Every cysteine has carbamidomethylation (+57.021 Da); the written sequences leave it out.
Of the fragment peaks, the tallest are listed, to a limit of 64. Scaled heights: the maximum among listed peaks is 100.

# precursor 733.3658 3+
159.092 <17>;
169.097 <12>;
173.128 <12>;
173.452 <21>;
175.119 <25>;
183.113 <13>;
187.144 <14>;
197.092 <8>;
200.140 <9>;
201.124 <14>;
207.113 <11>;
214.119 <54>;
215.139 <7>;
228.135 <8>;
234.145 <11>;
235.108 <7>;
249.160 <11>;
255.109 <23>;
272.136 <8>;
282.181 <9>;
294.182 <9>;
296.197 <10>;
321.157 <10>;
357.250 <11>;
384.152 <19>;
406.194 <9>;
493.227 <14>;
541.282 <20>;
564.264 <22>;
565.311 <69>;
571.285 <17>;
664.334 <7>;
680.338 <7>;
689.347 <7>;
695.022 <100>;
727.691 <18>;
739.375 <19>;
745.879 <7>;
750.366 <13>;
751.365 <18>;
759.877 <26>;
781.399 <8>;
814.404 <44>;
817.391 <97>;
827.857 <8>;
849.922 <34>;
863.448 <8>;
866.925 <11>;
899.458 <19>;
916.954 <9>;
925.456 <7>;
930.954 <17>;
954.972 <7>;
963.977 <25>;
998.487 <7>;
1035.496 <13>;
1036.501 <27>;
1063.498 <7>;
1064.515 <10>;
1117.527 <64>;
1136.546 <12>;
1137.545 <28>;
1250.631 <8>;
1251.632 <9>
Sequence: DREVAPAWRPN(-nh3)GSVDVQYR
Posterior probability: 0.70
Neutral mass: 2197.076 Da
Annotated peaks:
m/z 175.12: y1
m/z 565.31: y4
m/z 680.34: y5
m/z 1117.53: y10
m/z 814.40: y14++
m/z 849.92: y15++
m/z 899.46: y16++
m/z 963.98: y17++
m/z 695.02: y18+++
m/z 272.14: b2
m/z 571.29: b5
m/z 739.38: b7
m/z 925.46: b8
m/z 541.28: b9++
m/z 759.88: b14++
m/z 817.39: b15++
m/z 866.93: b16++
m/z 930.95: b17++
m/z 321.16: y2-NH3
m/z 954.97: y17-H2O++
m/z 255.11: b2-NH3
m/z 384.15: b3-NH3
m/z 751.37: b14-NH3++
m/z 727.69: precursor-NH3+++
m/z 169.10: internal AP
m/z 200.14: internal VQ-CO
m/z 228.14: internal VQ
m/z 159.09: W immonium

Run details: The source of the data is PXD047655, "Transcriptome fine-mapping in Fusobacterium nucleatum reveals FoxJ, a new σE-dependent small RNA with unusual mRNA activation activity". Species of origin: Fusobacterium nucleatum subsp. nucleatum ATCC 23726. Sample details: strain: ATCC 23726; material: cells; genome: NZ_CP028109.1. Digestion was done with trypsin. Acquisition: HCD on Orbitrap Fusion.